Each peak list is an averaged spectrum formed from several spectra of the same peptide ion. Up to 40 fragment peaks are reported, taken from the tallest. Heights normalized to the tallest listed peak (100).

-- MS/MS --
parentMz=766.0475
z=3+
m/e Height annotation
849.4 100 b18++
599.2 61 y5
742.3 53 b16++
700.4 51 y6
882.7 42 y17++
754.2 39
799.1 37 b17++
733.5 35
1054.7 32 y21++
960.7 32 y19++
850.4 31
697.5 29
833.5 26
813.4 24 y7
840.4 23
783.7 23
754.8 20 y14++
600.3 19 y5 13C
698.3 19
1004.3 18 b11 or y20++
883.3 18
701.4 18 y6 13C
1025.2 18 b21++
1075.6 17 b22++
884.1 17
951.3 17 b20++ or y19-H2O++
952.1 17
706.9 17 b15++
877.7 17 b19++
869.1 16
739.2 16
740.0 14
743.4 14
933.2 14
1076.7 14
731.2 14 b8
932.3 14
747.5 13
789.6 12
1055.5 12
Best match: GMTSGVVVGTDHAAEAITGFFTK
P(correct): 0.99
Elemental formula: C101H158N26O33S
Intensity explained: 59%
Bond coverage: 12 of 22
From protein: NH(3)-dependent NAD(+) synthetase (nadE, P18843)
Taxon: Escherichia coli
Stretches of unproven order: G1-M2, T3-S4, G5-V6, T10-E15

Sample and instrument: Sample species: Escherichia coli. Fragmentation by CID. Fragment tolerance: 0.5 m/z.